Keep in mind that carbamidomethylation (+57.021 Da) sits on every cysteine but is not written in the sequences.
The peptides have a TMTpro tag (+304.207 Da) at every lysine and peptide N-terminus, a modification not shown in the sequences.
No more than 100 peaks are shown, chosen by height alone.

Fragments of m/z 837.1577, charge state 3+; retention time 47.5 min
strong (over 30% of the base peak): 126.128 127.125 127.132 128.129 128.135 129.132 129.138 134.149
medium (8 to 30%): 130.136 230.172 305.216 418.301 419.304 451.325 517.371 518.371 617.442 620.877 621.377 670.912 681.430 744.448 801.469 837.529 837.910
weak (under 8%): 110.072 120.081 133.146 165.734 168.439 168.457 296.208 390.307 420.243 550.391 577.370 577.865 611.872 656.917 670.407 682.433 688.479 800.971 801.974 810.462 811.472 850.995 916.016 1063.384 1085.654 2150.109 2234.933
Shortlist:
- DKTLSSVFNVEMVK, probability 99%
Modifications: only the fixed ones
Formula: C94[13C]21H192N20[15N]6O32S
Theoretical neutral mass: 2508.4443 Da
Explained intensity: 82%
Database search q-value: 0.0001
Species: Mus musculus
Measured neutral mass: 2508.451 Da
Order taken from the database: K2-S5, F8-N9
Assigned peaks: 127.132 (reporter); 128.129 (reporter); 134.149 (reporter); 129.132 (reporter); 128.135 (reporter); 127.125 (reporter); 126.128 (reporter); 129.138 (reporter); 451.325 (y(1)); 801.469 (b(9)++ 13C); 130.136 (reporter); 681.430 (y(3)); 620.877 (b(6)++); 305.216 (cleaved tag); 621.377 (b(6)++ 13C); 800.971 (b(9)++); 120.081 (Imm-F); 550.391 (y(2)); 801.974 (b(9)++ 13C2); 670.407 (b(7)++); 810.462 (y(4)); 682.433 (y(3) 13C); 811.472 (y(4) 13C); 577.370 (b(5)++); 611.872 (b(6)-H2O++); 133.146 (reporter); 420.243 (b(1))

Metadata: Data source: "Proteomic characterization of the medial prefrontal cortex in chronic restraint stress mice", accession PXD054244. This one is from Mus musculus. Sample details: material: medial prefrontal cortex. enzyme=trypsin. These spectra were measured on Orbitrap Fusion Lumos.